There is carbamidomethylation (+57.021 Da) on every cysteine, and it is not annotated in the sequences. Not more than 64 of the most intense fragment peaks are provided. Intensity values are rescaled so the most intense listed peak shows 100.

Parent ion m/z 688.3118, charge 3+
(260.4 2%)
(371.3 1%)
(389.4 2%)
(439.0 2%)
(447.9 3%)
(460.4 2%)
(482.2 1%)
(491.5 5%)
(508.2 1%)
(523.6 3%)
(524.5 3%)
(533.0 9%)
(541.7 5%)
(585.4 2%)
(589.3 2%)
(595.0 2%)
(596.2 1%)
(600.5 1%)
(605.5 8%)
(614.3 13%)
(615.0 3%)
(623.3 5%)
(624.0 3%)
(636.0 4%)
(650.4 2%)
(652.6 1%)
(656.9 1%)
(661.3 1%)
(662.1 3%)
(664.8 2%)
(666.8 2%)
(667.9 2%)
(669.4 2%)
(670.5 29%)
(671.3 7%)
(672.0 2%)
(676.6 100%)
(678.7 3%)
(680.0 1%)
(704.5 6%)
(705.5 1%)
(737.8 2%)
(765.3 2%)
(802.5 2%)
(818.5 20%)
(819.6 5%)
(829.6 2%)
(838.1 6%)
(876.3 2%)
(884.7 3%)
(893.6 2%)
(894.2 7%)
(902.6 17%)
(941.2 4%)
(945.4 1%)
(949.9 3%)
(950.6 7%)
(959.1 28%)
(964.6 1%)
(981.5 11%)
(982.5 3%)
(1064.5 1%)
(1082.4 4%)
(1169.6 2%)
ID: EHIQQEESTYNDEAEIK (confidence 99%)
Modifications: none; Formula: C86H131N23O36; Calculated monoisotopic mass: 2061.9127 Da; Precursor error: +0.4 ppm; Share of listed intensity explained: 38%; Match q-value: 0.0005; From protein: Nucleolar protein 9 (NOP9, P47077); Position in protein: 29-45; Species: Saccharomyces cerevisiae; Measured neutral mass: 2061.914 Da; Order not fixed by the main ion series: E1-E6, S8-Y10
Assigned peaks:
(260.4 2%) = none
(371.3 1%) = none
(389.4 2%) = none
(439.0 2%) = none
(447.9 3%) = b7^2
(460.4 2%) = y4
(482.2 1%) = none
(491.5 5%) = none
(508.2 1%) = none
(523.6 3%) = none
(524.5 3%) = none
(533.0 9%) = b9-H2O^2 or y9-H2O^2
(541.7 5%) = none
(585.4 2%) = y10^2
(589.3 2%) = y5
(595.0 2%) = none
(596.2 1%) = none
(600.5 1%) = none
(605.5 8%) = none
(614.3 13%) = b10-H2O^2
(615.0 3%) = none
(623.3 5%) = b10^2
(624.0 3%) = none
(636.0 4%) = none
(650.4 2%) = none
(652.6 1%) = none
(656.9 1%) = none
(661.3 1%) = none
(662.1 3%) = none
(664.8 2%) = none
(666.8 2%) = none
(667.9 2%) = none
(669.4 2%) = none
(670.5 29%) = none
(671.3 7%) = none
(672.0 2%) = none
(676.6 100%) = none
(678.7 3%) = none
(680.0 1%) = none
(704.5 6%) = y6
(705.5 1%) = y6 M+1
(737.8 2%) = b12^2
(765.3 2%) = b6
(802.5 2%) = b13^2
(818.5 20%) = y7
(819.6 5%) = y7 M+1
(829.6 2%) = none
(838.1 6%) = b14^2
(876.3 2%) = none
(884.7 3%) = none
(893.6 2%) = none
(894.2 7%) = b7
(902.6 17%) = b15^2
(941.2 4%) = none
(945.4 1%) = none
(949.9 3%) = none
(950.6 7%) = none
(959.1 28%) = b16^2
(964.6 1%) = none
(981.5 11%) = y8 or b8
(982.5 3%) = none
(1064.5 1%) = none
(1082.4 4%) = none
(1169.6 2%) = y10

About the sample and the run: Material from Saccharomyces cerevisiae was analysed. Conditions of this sample: run type: fraction series; material: mother cells; time: one synchronized cell cycle from virgin G1 cells; fraction: 3. Peptides were produced with trypsin as the protease. The measurements were made on LTQ Orbitrap. MS2 resolution: low (0.5 m/z tolerance).